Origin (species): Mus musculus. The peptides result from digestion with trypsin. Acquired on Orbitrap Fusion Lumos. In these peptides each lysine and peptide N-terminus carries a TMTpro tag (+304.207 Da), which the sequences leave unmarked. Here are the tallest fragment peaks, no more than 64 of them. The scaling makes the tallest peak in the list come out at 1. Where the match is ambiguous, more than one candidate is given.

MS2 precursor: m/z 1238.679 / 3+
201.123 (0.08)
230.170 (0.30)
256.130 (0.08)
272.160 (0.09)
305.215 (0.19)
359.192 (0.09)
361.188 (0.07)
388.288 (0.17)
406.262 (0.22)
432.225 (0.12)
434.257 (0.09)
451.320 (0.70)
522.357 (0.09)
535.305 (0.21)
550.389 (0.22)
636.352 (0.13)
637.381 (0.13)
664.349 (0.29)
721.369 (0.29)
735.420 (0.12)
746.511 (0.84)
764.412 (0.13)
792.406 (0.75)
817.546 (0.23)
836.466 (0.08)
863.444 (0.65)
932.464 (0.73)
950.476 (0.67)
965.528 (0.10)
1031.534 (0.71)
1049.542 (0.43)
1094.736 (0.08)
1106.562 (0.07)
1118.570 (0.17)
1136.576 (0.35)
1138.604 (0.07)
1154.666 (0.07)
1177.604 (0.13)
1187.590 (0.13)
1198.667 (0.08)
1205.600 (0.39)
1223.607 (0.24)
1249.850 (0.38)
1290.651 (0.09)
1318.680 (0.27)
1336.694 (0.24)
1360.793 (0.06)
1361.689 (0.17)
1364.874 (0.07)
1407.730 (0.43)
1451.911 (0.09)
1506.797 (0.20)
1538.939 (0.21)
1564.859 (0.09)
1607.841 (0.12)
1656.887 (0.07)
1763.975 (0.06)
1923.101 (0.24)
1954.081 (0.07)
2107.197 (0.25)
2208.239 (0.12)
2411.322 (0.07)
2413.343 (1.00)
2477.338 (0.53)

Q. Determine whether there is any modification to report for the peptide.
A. None.

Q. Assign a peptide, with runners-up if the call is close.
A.
1. TEEGAASVSSLAVTPSPATDSSDKAPVVK (prob. 99%)

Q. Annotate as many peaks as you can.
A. 201.123: SL internal, 256.130: SPA internal, 272.160: SLA internal, 305.215: tag ion, 359.192: SSLA internal, 406.262: b1, 451.320: y1, 535.305: b2, 550.389: y2, 636.352: a3, 664.349: b3, 721.369: b4, 746.511: y4, 764.412: a5, 792.406: b5, 817.546: y5, 863.444: b6, 932.464: b7-H2O, 950.476: b7, 1031.534: b8-H2O, 1049.542: b8, 1118.570: b9-H2O, 1136.576: b9, 1205.600: b10-H2O, 1223.607: b10, 1249.850: y6, 1318.680: b11-H2O, 1336.694: b11, 1364.874: y7, 1407.730: b12, 1451.911: y8, 1506.797: b13, 1538.939: y9, 1607.841: b14, 1923.101: y13, 2107.197: y15, 2208.239: y16

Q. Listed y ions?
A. y1, y2, y4, y5, y6, y7, y8, y9, y13, y15 and y16.

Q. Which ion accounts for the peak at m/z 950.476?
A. The peak at m/z 950.476 is the ion b7, which here means the first 7 residues (TEEGAAS), charge 1+.

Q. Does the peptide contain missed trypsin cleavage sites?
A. Yes; the enzyme missed 1, after K24.

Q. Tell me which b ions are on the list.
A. b1, b2, b3, b4, b5, b6, b7, b8, b9, b10, b11, b12, b13 and b14.